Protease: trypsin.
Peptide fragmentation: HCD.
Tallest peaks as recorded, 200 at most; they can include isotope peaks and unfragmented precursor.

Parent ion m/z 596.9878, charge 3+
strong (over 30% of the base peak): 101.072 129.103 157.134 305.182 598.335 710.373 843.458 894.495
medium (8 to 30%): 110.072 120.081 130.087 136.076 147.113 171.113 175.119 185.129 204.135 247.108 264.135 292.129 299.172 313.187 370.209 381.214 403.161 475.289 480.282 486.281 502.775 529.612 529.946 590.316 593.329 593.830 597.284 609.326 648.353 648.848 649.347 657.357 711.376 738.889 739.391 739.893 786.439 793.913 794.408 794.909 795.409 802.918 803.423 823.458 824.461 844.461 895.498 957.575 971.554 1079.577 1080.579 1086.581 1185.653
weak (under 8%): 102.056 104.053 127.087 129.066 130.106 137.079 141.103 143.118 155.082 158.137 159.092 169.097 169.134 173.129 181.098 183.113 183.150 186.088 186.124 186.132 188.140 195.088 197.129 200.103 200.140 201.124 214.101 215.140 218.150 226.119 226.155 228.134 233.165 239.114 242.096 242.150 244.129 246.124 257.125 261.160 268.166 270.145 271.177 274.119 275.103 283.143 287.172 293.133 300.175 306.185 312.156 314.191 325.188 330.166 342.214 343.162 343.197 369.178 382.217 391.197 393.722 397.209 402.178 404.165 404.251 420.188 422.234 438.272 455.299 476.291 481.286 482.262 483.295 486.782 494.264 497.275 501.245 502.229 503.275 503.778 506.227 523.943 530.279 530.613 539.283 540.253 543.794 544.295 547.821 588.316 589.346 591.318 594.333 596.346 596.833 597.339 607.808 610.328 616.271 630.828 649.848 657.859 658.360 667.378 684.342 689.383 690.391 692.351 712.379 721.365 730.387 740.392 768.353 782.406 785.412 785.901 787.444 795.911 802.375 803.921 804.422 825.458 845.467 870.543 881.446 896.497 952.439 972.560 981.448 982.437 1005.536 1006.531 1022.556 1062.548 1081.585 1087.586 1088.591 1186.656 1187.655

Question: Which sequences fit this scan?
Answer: AIQYQVDKGPVDAVTGK, very strong, 99%

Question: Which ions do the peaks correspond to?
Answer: immonium Q at 101.072, GP-CO internal at 127.087, y1-H2O at 129.103, y1-NH3 at 130.087, y1-H2O 13C at 130.106, immonium Y at 136.076, immonium Y 13C at 137.079, AV-CO internal at 143.118, y1 at 147.113, GP internal at 155.082, a2 at 157.134, a2 13C at 158.137, PV-CO internal at 169.134, AV internal at 171.113, VT-CO internal at 173.129, VT-H2O internal at 183.113, b2 at 185.129, y2-H2O at 186.124, b2 13C at 186.132, PV internal at 197.129, QV-CO internal at 200.140, VT internal at 201.124, y2 at 204.135, QV internal at 228.134, IQ internal at 242.150, DK internal at 244.129, QY-CO internal at 264.135, y3-H2O at 287.172, QY internal at 292.129, QY internal 13C at 293.133, y3 at 305.182, y3 13C at 306.185, PVD internal at 312.156, b3 at 313.187, b3 13C at 314.191, QVD internal at 343.162, VDK internal at 343.197, GPVD internal at 369.178, YQV internal at 391.197, y8²⁺ at 393.722, y4 at 404.251, QYQ internal at 420.188, y9²⁺ at 422.234, y5 at 475.289, y5 13C at 476.291, PVDAV internal at 482.262, y10²⁺ at 486.281, y10²⁺ 13C at 486.782, YQVD internal at 506.227, y11²⁺ at 543.794, y11²⁺ 13C at 544.295, y6 at 590.316, y6 13C at 591.318, y12²⁺ at 593.329, y12²⁺ 13C at 593.830, y12²⁺ 13C2 at 594.333, y13-H2O²⁺ at 648.353, y13-NH3²⁺ at 648.848, y13-NH3²⁺ 13C at 649.347, y13-NH3²⁺ 13C2 at 649.848, y13²⁺ at 657.357, y13²⁺ 13C at 657.859, y13²⁺ 13C2 at 658.360, y7 at 689.383, y7 13C at 690.391, y14²⁺ at 738.889, y14²⁺ 13C at 739.391, y14²⁺ 13C2 at 739.893, y14²⁺ 13C3 at 740.392, y8 at 786.439, y8 13C at 787.444, y15-H2O²⁺ at 793.913, y15-NH3²⁺ at 794.408, y15-NH3²⁺ 13C at 794.909, y15-NH3²⁺ 13C2 at 795.409, y15-NH3²⁺ 13C3 at 795.911, y15²⁺ at 802.918, y15²⁺ 13C at 803.423, y15²⁺ 13C2 at 803.921, y15²⁺ 13C3 at 804.422, y9 at 843.458, y9 13C at 844.461, y9 13C2 at 845.467, y10 at 971.554, y10 13C at 972.560, y11 at 1086.581, y11 13C at 1087.586, y11 13C2 at 1088.591, y12 at 1185.653, y12 13C at 1186.656, y12 13C2 at 1187.655

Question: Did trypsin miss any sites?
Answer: Missed cleavages: 1; C-terminal to K8.